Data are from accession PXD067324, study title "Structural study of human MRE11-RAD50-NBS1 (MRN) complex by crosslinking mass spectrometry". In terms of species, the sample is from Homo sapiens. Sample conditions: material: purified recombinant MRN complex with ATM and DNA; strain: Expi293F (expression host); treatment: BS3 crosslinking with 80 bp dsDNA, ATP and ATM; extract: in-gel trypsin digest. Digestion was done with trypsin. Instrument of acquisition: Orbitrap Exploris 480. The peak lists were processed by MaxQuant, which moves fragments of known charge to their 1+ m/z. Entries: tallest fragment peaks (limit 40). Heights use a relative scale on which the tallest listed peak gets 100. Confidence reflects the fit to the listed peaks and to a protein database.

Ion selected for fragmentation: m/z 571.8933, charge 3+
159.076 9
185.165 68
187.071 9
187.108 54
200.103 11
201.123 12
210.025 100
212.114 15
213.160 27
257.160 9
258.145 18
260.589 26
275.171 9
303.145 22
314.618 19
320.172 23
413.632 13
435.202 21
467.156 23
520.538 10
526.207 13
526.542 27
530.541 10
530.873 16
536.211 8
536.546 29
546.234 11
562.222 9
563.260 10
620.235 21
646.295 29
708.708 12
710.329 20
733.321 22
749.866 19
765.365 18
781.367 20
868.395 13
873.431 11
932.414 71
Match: YRPNDFSAFQC[Carbamidomethyl]QK plus an iron(III) ion in place of three protons (+52.911 Da), site not determined
Certainty: 90%
Protein match: Serine-protein kinase ATM (ATM, Q13315)
Peaks accounted for: 257.16: y2-H2O; 258.15: y2-NH3; 275.17: y2; 303.15: b2-NH3; 320.17: b2; 435.20: y3; 467.16: b7++; 546.23: y4-NH3; 563.26: y4; 710.33: y5; 781.37: y6; 868.40: y7